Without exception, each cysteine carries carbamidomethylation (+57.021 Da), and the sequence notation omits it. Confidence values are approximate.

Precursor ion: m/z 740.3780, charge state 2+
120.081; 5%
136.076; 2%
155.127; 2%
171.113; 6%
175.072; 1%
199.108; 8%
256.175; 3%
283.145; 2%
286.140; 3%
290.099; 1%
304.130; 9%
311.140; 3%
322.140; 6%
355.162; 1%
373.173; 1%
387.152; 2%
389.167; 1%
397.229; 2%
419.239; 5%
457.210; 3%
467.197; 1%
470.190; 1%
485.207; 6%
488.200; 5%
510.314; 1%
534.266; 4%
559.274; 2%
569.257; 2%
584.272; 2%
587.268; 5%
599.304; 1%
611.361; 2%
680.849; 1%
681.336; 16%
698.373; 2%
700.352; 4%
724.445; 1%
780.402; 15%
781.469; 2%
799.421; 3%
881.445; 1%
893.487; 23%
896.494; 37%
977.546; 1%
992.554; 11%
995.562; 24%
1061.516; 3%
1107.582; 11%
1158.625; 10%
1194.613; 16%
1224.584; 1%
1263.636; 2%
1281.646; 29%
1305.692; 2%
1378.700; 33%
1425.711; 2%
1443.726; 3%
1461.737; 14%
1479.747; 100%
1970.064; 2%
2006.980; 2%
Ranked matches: {"TPSSDVLVFDYTK(+8.01)": 0.99}
Calculated monoisotopic mass: 1478.7384 Da
Error: +2.0 ppm
Explained intensity: 71%
Bonds covered: 12 of 12
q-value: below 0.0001
Precursor neutral mass: 1478.741 Da
Order not fixed by the main ion series: none
Ions assigned: 120.081 (imm. F); 136.076 (imm. Y); 155.127 (y1); 171.113 (a2); 175.072 (int SS); 199.108 (b2); 256.175 (y2); 286.140 (b3); 290.099 (int SSD); 355.162 (b4-H2O); 373.173 (b4); 387.152 (int PSSD); 389.167 (int SSDV); 419.239 (y3); 470.190 (b5-H2O); 488.200 (b5); 534.266 (y4); 559.274 (a6); 569.257 (b6-H2O); 587.268 (b6); 599.304 (int PSSDVL); 680.849 (y12-H2O^2); 681.336 (y5); 700.352 (b7); 780.402 (y6); 799.421 (b8); 893.487 (y7); 992.554 (y8); 1061.516 (b10); 1107.582 (y9); 1194.613 (y10); 1224.584 (b11); 1263.636 (y11-H2O); 1281.646 (y11); 1378.700 (y12); 1479.747 (prec)

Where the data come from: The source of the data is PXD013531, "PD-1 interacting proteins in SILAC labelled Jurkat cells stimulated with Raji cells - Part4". Organism(s): Homo sapiens. Conditions of this sample: strain: Jurkat T cells with heavy-labelled Raji B cells; material: PD-1-OST affinity-purified complexes from cell lysate; extract: Strep-Tactin affinity purification. Digestion was done with trypsin. Spectra were acquired on Orbitrap Fusion Lumos. Where isotope peaks gave a fragment's charge, it was converted to its singly charged m/z.